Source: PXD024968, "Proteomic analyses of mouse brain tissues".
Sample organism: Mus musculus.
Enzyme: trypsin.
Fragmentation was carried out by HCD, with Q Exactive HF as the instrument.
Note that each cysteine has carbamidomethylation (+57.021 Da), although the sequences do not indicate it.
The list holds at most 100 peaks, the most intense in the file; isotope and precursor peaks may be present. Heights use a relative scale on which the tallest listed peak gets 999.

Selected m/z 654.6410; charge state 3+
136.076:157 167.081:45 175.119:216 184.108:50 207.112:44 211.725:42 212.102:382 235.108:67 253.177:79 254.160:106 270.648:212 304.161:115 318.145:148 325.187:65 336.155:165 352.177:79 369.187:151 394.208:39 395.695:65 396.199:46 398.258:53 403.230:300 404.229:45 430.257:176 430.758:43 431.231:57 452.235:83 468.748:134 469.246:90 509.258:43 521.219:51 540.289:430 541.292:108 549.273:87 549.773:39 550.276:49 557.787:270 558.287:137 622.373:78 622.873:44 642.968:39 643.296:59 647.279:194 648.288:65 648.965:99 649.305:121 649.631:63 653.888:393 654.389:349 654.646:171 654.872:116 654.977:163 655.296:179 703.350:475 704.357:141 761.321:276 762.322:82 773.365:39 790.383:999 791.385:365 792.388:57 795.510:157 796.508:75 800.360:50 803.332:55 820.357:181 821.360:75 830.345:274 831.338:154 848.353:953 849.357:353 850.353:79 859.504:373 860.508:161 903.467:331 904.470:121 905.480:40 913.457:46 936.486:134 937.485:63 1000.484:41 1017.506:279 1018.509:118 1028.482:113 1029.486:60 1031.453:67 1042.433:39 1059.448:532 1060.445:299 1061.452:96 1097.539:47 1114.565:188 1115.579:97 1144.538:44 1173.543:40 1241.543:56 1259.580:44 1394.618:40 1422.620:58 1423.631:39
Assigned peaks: 175.12 = y1+ +R | 304.16 = y2+ +E | 403.23 = y3+ +V | 540.29 = y4+ +H | 270.65 = y4++ | 703.35 = y5+ +Y | 352.18 = y5++ | 790.38 = y6+ +S | 395.70 = y6++ | 903.47 = y7+ +L | 452.24 = y7++ | 1017.51 = y8+ +N | 509.26 = y8++ | 1114.57 = y9+ +P | 557.79 = y9++ | 254.16 = b2+ +RP | 369.19 = b3+ +D | 647.28 = b5+ +YD | 761.32 = b7+ +GG | 848.35 = b8+ +S | 1059.45 = b10+ +PN | 1422.62 = b13+ +LSY | 1000.48 = y8-NH3+ | 1097.54 = y9-NH3+ | 549.27 = y9-NH3++ | 830.35 = b8-H2O+ | 521.22 = b10-H2O++ | 1241.54 = b12-H2O+ | 820.36 = a8+ | 1031.45 = a10+ | 648.97 = p-NH3+++ | 184.11 = internal-PN-CO | 212.10 = internal-PN | 325.19 = internal-PNL | 136.08 = imm(Y) | 396.20 = y6++ isotope | 541.29 = y4+ isotope | 549.77 = y9-NH3++ isotope | 550.28 = y9-NH3++ 2nd isotope | 558.29 = y9++ isotope | 648.29 = b5+ isotope | 649.31 = p-NH3+++ isotope | 704.36 = y5+ isotope | 762.32 = b7+ isotope | 791.39 = y6+ isotope | 792.39 = y6+ 2nd isotope | 821.36 = a8+ isotope | 849.36 = b8+ isotope | 850.35 = b8+ 2nd isotope | 904.47 = y7+ isotope | 905.48 = y7+ 2nd isotope | 1018.51 = y8+ isotope | 1060.45 = b10+ isotope | 1061.45 = b10+ 2nd isotope | 1423.63 = b13+ isotope
Peptide matches:
1. RPDYDGGSPNLSYHVER (99%)
Mods: none
Precursor mass error: -0.8 ppm
Share of listed intensity explained: 69%
Cleavages seen: 13 of 16
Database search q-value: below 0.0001
Protein match: Titin (Ttn, A2ASS6)
Organism: Mus musculus
Order not fixed by the main ion series: R1-P2, Y4-D5